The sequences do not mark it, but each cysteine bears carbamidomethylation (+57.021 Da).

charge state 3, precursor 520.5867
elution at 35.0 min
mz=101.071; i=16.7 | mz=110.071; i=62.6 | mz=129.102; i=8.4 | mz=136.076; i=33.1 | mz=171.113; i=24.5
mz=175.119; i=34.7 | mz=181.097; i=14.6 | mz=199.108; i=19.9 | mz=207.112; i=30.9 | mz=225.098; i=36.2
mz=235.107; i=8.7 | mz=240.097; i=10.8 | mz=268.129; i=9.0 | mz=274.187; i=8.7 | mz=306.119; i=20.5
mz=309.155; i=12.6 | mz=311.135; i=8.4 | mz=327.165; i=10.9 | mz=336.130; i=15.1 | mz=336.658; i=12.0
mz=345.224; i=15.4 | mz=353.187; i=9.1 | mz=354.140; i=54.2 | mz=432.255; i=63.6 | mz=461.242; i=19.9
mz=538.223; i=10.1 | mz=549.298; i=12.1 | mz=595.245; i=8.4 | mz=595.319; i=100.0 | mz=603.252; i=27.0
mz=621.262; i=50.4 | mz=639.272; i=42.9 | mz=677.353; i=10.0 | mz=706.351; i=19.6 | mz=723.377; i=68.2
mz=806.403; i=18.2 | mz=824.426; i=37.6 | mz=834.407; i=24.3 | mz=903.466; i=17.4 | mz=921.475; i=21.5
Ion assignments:
- 175.119: y(1)+
- 274.187: y(2)+
- 345.224: y(3)+
- 432.255: y(4)+
- 595.319: y(5)+
- 723.377: y(6)+
- 824.426: y(7)+
- 921.475: y(8)+
- 461.242: y(8)++
- 225.098: b(2)+
- 354.140: b(3)+
- 538.223: b(5)+
- 639.272: b(6)+
- 706.351: y(6)-NH3+
- 353.187: y(6)-H2O++
- 903.466: y(8)-H2O+
- 336.130: b(3)-H2O+
- 621.262: b(6)-H2O+
- 311.135: b(6)-H2O++
- 171.113: int AV
- 181.097: int TP-H2O
- 199.108: int TP
- 309.155: int PTQ-H2O
- 327.165: int PTQ
- 101.071: imm Q
- 110.071: imm H
- 136.076: imm Y
Sequence: HSEPSTPTQYSAVR
Chance of being right: 99%
Chemical formula: C66H102N20O24
Monoisotopic mass: 1558.7376 Da
Precursor error: +0.4 ppm
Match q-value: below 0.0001
Protein's organism: Homo sapiens
Residues the ladder does not order: H1-S2, P4-S5

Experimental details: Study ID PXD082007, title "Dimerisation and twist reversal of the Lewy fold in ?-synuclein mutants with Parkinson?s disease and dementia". The biological source of the sample is Homo sapiens. The sample: material: brain; extract: sarkosyl-insoluble fraction; clinical group: Parkinson's disease; method: label-free LC-MS/MS, Q Exactive Plus. Proteolysis was carried out with trypsin. Dissociation method: HCD.